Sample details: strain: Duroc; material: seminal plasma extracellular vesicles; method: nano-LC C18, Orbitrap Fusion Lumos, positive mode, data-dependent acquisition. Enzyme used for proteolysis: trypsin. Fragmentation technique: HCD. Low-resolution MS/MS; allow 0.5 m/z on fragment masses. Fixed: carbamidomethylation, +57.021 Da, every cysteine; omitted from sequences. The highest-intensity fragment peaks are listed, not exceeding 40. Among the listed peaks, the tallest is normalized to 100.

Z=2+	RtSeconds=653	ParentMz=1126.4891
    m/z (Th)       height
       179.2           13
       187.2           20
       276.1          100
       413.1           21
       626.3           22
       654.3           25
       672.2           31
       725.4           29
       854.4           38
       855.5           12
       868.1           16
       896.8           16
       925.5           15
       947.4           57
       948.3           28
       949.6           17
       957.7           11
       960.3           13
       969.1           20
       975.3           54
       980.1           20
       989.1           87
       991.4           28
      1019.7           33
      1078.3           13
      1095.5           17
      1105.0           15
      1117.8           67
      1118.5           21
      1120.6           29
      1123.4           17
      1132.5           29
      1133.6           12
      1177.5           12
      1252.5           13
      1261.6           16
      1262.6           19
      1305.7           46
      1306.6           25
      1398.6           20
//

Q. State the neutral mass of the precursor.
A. 2250.964 Da = 2 × (m/z − 1.00728).

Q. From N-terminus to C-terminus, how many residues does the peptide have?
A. Peptide length = 20 residues.

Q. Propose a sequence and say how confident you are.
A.
1. TLTSGGHAEHEGKPYCNHPC - 99%

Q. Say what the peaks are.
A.
ion	m/z
y_2	276.1
b_18²⁺	989.1
precursor-H2O²⁺	1117.8
y_7	947.4
b_13	1305.7
b_9	854.4
y_18²⁺	1019.7
b_8	725.4
b_11	1120.6
y_9	1132.5
y_7 iso1	948.3
b_10	991.4
b_13 iso1	1306.6
b_7	654.3
a_7	626.3
y_3	413.1
y_11	1398.6
a_2	187.2
y_17²⁺	969.1
y_15²⁺	896.8
y_10	1261.6
y_16²⁺	925.5
y_1	179.2
b_9 iso1	855.5
b_12	1177.5
y_9 iso1	1133.6

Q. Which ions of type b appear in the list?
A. b7, b8, b9, b10, b11, b12, b13 and b18.

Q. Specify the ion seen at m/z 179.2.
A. You are looking at y_1 at m/z 179.2, which corresponds to the last residue (C), charge 1+.

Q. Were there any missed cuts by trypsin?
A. None present.